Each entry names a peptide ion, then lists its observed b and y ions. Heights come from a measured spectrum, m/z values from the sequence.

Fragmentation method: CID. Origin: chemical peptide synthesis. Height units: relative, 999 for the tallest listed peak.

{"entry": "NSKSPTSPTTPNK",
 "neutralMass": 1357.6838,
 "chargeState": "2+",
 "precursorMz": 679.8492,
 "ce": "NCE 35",
 "mz": [261.156,330.177,358.208,400.201,417.209,459.256,471.748,501.249,515.264,579.312,606.796,615.310,622.828,657.357,702.342,744.389,845.436,900.442,942.489,1001.490,1029.521,1157.616,1212.585],
 "y": [10,112,163,71,214,20,10,20,20,377,20,41,71,275,61,61,41,31,999,184,764,20,20],
 "ion": ["y2","b3","y3","b8^2","b4","y4","y9^2","b10^2","y10^2","y11^2","b12^2","b6","y12^2","y6","b7","y7","y8","b9","y9","b10","y10","y11","b12"]}

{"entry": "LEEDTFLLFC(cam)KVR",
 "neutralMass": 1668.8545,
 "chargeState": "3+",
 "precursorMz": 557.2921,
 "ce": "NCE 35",
 "mz": [243.134,541.813,592.336,649.850,714.371,778.893],
 "y": [70,20,30,90,999,230],
 "ion": ["b2","y8^2","y9^2","y10^2","y11^2","y12^2"]}

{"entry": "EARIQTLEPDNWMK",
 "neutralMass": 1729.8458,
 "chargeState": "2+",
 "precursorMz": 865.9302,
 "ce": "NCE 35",
 "mz": [278.153,357.188,464.233,470.272,471.256,578.276,598.331,634.318,687.840,693.302,699.378,727.357,765.890,790.355,792.877,801.409,812.462,919.398,941.505,1032.482,1038.558,1133.530,1153.585,1261.588,1267.628,1374.672,1453.707,1584.748],
 "y": [50,50,50,70,10,390,70,30,50,30,60,170,40,789,80,659,320,110,999,50,20,80,529,20,180,40,150,160],
 "ion": ["y2","b3","y3","b4","b8^2","y4","b5","b11^2","y11^2","y5","b6","b12^2","y12^2","y6","b13^2","y13^2","b7","y7","b8","y8","b9","y9","b10","y10","b11","y11","b12","b13"]}

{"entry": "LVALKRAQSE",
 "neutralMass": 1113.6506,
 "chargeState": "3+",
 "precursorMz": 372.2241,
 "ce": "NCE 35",
 "mz": [213.160,359.696,363.151,416.238,451.756,484.306,501.291],
 "y": [100,10,20,10,999,10,110],
 "ion": ["b2","y6^2","y3","y7^2","y8^2","b9^2","y9^2"]}

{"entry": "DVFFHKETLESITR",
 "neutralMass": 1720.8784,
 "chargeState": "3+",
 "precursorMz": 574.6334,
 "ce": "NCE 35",
 "mz": [175.119,215.103,276.167,362.171,389.251,452.222,474.753,476.283,509.239,538.801,559.287,605.325,607.330,623.809,646.298,667.325,680.865,718.409,723.867,754.399,774.393,819.457,903.436,948.500,1076.595],
 "y": [10,120,40,80,70,130,20,290,20,110,110,350,380,100,30,90,430,100,20,999,20,80,70,50,20],
 "ion": ["y1","b2","y2","b3","y3","b7^2","y8^2","y4","b4","y9^2","b9^2","y5","y10^2","b10^2","b5","b11^2","y11^2","y6","b12^2","y12^2","b6","y7","b7","y8","y9"]}

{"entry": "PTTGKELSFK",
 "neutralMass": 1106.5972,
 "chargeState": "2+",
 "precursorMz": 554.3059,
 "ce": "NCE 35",
 "mz": [199.108,294.181,300.155,376.221,381.213,404.732,455.256,481.253,485.272,494.297,505.779,614.314,623.340,727.398,751.435,808.456,814.430,909.504,961.499,1010.552],
 "y": [136,91,23,23,159,45,340,23,91,250,500,91,250,136,114,409,114,999,295,204],
 "ion": ["b2","y2","b3","y6^2","y3","y7^2","y8^2","b9^2","b5","y4","y9^2","b6","y5","b7","y6","y7","b8","y8","b9","y9"]}

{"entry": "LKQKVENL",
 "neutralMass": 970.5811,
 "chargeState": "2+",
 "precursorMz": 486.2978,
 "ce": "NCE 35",
 "mz": [242.186,246.145,363.729,370.245,375.187,420.751,429.756,474.256,498.340,597.408,602.351,726.451,730.409,840.494,858.504],
 "y": [300,120,40,140,40,320,739,60,70,110,190,240,999,30,30],
 "ion": ["b2","y2","b6^2","b3","y3","b7^2","y7^2","y4","b4","b5","y5","b6","y6","b7","y7"]}

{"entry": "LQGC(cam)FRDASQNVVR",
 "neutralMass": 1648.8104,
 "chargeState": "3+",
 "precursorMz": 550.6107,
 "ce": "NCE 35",
 "mz": [242.150,274.187,299.171,373.256,474.721,487.299,518.237,596.315,615.357,676.330,702.389,704.841,768.870,773.426],
 "y": [110,10,10,10,10,40,10,30,20,50,30,999,140,10],
 "ion": ["b2","y2","b3","y3","b8^2","y4","b9^2","y10^2","y5","y11^2","y6","y12^2","y13^2","y7"]}

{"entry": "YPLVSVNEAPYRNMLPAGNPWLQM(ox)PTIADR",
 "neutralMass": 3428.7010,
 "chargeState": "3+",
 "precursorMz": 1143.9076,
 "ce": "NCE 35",
 "mz": [361.183,374.207,473.276,474.267,530.776,560.308,575.315,623.816,659.376,672.367,695.362,729.364,752.383,757.875,773.419,793.393,817.903,819.403,841.920,874.445,898.462,902.462,922.972,947.461,958.490,963.982,973.499,987.001,1021.003,1044.023,1060.546,1070.552,1092.549,1099.054,1180.586,1185.589,1229.112,1233.615,1242.131,1246.625,1264.630,1306.160,1329.152,1343.678,1379.678,1386.173,1389.716,1428.204,1435.707,1457.721,1479.224,1503.759,1514.742,1528.758,1535.270,1570.788,1585.779,1628.302,1633.826,1634.800,1682.832,1747.884,1795.916,1844.936,1972.995],
 "y": [78,31,109,78,31,94,47,31,47,983,31,62,31,47,62,78,156,297,999,281,109,109,47,359,78,31,140,94,94,609,265,109,125,109,31,156,656,172,78,140,484,109,156,640,343,453,94,47,312,109,999,78,219,312,47,62,359,31,16,140,484,609,31,16,31],
 "ion": ["y3","b3","b4","y4","y9^2","b5","y5","y10^2","b6","y6","b12^2","y12^2","b13^2","y13^2","b7","y14^2","b14^2","y7","y15^2","b15^2","y16^2","b8","b16^2","y8","b17^2","y17^2","b9","b18^2","y18^2","b19^2","y9","b10","b20^2","y19^2","y20^2","b21^2","y21^2","b11","b22^2","y10","y22^2","b23^2","y23^2","y11","b24^2","y24^2","b12","b25^2","y25^2","y12","y26^2","b13","y13","y27^2","b27^2","b28^2","y14","b29^2","y29^2","b14","y15","b15","y16","b16","b18"]}

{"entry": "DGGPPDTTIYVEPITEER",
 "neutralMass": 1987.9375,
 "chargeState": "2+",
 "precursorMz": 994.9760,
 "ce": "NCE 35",
 "mz": [304.162,327.130,424.183,433.204,534.252,539.210,640.257,647.336,741.305,744.389,831.915,854.389,873.431,880.441,908.952,937.463,972.500,1017.452,1116.521,1135.563,1245.563,1248.647,1349.695,1450.742,1455.700,1556.748,1565.769,1662.822,1685.791],
 "y": [20,10,10,20,90,30,60,20,70,919,20,290,849,619,180,40,330,90,320,999,320,200,160,70,50,20,10,30,10],
 "ion": ["y2","b4","b5","y3","y4","b6","b7","y5","b8","y6","y14^2","b9","y7","y15^2","y16^2","y17^2","y8","b10","b11","y9","b12","y10","y11","y12","b14","b15","y13","y14","b16"]}

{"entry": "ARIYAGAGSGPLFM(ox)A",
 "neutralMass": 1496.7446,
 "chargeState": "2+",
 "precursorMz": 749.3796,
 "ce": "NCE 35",
 "mz": [228.146,237.090,341.230,384.159,497.243,501.262,504.293,557.804,575.330,594.296,631.338,632.352,651.317,703.389,704.856,713.861,738.349,760.410,795.371,847.442,866.408,904.464,923.429,994.466,1001.516,1114.600,1157.530,1261.669,1270.614],
 "y": [20,80,30,210,30,30,260,30,330,270,240,190,280,759,999,60,170,160,410,370,90,320,270,230,30,569,60,589,70],
 "ion": ["b2","y2","b3","y3","y4","b11^2","b4","b12^2","b5","y5","b13^2","b6","y6","b7","b14^2","y14^2","y7","b8","y8","b9","y9","b10","y10","y11","b11","b12","y12","b13","y13"]}

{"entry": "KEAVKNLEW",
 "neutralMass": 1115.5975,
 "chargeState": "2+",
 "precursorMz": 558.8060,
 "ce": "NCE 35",
 "mz": [205.097,214.629,258.145,329.182,334.140,392.240,428.250,430.237,447.224,456.761,670.388,689.362,783.472,788.430,859.467,912.515,988.510],
 "y": [320,10,200,80,80,30,549,20,150,629,50,440,340,180,689,979,999],
 "ion": ["y1","b4^2","b2","b3","y2","b7^2","b4","y7^2","y3","b8^2","b6","y5","b7","y6","y7","b8","y8"]}

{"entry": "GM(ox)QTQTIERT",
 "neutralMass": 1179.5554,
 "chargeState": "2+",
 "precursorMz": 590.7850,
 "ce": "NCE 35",
 "mz": [205.064,276.167,333.123,405.209,434.170,488.757,518.293,531.256,562.229,619.341,663.277,747.400,776.361,848.447,905.403,976.506],
 "y": [67,278,67,522,144,133,255,999,178,466,89,266,200,278,166,322],
 "ion": ["b2","y2","b3","y3","b4","y8^2","y4","b9^2","b5","y5","b6","y6","b7","y7","b8","y8"]}

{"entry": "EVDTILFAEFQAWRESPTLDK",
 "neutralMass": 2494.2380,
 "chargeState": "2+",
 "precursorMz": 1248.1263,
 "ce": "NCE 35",
 "mz": [375.224,445.193,476.271,558.277,573.324,660.356,671.361,739.375,789.399,803.897,818.429,839.415,853.930,889.467,912.949,918.452,945.500,961.968,969.491,1018.509,1026.033,1076.557,1117.560,1131.579,1134.071,1165.578,1175.073,1183.605,1202.616,1293.636,1330.675,1364.673,1477.743,1550.753,1606.786,1677.823,1706.854,1824.891,1835.896,1922.928,1937.976],
 "y": [20,50,30,60,340,190,80,30,100,20,80,50,20,70,200,20,360,30,270,90,30,999,10,380,130,60,30,40,410,30,240,90,480,50,330,490,150,300,190,360,190],
 "ion": ["y3","b4","y4","b5","y5","y6","b6","y12^2","y7","y13^2","b7","y14^2","b14^2","b8","y15^2","b15^2","y8","b16^2","y16^2","b9","y17^2","y18^2","b19^2","y9","y19^2","b10","b20^2","y20^2","y10","b11","y11","b12","y12","b13","y13","y14","b14","y15","b15","b16","y16"]}